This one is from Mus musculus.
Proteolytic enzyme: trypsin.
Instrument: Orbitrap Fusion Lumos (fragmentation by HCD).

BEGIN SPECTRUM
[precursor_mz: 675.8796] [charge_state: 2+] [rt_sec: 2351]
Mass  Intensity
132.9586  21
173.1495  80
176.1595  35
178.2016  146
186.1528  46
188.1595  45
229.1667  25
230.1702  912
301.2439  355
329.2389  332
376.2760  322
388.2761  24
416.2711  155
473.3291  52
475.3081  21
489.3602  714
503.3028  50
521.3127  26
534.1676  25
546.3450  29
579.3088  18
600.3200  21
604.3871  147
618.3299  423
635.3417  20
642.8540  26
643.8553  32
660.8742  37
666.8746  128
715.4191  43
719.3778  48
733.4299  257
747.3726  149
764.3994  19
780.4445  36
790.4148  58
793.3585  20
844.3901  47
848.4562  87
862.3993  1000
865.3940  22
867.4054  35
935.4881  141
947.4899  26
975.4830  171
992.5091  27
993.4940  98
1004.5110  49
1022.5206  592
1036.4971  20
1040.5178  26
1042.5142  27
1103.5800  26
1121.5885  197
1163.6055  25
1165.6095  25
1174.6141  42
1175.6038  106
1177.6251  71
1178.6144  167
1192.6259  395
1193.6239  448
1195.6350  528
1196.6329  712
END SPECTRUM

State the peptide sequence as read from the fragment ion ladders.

Neutral precursor mass: 1349.745 Da, from m/z 675.8796 at charge 2+.

y ions, from the C-terminus, starting at water plus a proton (19.018):
y1 376.2760: +357.2582 = K(+229.16)
y2 489.3602: +113.0842 = L/I
y3 604.3871: +115.0269 = D
y4 733.4299: +129.0428 = E
y5 848.4562: +115.0263 = D
y6 935.4881: +87.0319 = S
y7 1022.5206: +87.0325 = S
Difference between MH+ and the last y ion: 328.23 = V with the terminal +229.16

We read the b series from the N-terminus, starting from a proton (1.007):
b1 329.2389: +328.2316 = V with the terminal +229.16
b2 416.2711: +87.0322 = S
b3 503.3028: +87.0317 = S
b4 618.3299: +115.0271 = D
b5 747.3726: +129.0427 = E
b6 862.3993: +115.0267 = D
b7 975.4830: +113.0837 = L/I
From the last b ion to the whole peptide (MH+, less water): 357.26 = K(+229.16)

The spectrum is assigned to [+229.1629]-VSSDEDLK[+229.1629], calculated mass 1349.744 Da. The mass differences alone cannot distinguish L from I.

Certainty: firm, 99%
Identified fragments: b6 862.40, tag ion 230.17, y2 489.36, y7 1022.52, b4 618.33, a1 301.24, b1 329.24, y1 376.28, y4 733.43, b7 975.48, b2 416.27, b5 747.37, y3 604.39, y6 935.49, parent-H2O^2 666.87, y5 848.46, b3 503.30, y7-H2O 1004.51, a5 719.38, b6-H2O 844.39, y4-H2O 715.42, a7 947.49, a2 388.28, b4-H2O 600.32, a3 475.31